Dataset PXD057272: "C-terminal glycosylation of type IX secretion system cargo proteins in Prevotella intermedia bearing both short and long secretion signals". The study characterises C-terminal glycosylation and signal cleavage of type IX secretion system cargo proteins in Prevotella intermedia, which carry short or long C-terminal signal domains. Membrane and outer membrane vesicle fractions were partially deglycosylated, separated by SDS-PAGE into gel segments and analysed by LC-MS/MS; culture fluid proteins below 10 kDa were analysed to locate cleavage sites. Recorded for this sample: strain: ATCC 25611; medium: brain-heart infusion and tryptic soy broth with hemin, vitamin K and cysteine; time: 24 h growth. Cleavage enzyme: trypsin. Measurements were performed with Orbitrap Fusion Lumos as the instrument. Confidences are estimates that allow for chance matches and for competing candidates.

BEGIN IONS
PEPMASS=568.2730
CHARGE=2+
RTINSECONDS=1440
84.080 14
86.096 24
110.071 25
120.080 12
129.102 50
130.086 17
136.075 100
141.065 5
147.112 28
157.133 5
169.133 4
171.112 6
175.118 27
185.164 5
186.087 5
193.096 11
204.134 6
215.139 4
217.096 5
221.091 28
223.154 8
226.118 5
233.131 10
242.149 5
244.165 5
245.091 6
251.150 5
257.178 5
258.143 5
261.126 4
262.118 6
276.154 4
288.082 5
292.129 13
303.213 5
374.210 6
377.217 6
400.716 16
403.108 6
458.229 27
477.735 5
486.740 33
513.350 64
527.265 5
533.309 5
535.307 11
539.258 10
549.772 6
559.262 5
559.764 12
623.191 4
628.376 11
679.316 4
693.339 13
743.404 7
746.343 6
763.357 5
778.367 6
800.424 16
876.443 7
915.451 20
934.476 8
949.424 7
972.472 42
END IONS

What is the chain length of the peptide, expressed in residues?
10 amino acid residues.

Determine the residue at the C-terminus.
Residue: arginine (R).

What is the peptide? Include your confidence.
YGN[Deamidated]GDDPLKR
Match probability: 99%

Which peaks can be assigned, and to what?
136.075 = Y immonium; 513.350 = y4+; 972.472 = y9+; 486.740 = y9++; 221.091 = b2+; 175.118 = y1+; 458.229 = y8++; 86.096 = L/I immonium; 915.451 = y8+; 800.424 = y7+; 400.716 = y7++; 84.080 = K-NH3 immonium; 193.096 = a2+; 628.376 = y5+; 743.404 = y6+; 403.108 = internal N[Deamidated]GDD; 303.213 = y2+; 288.082 = internal N[Deamidated]GD; 559.262 = p-H2O++; 477.735 = y9-H2O++; 623.191 = b6+

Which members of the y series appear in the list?
y1, y2, y4, y5, y6, y7, y8 and y9.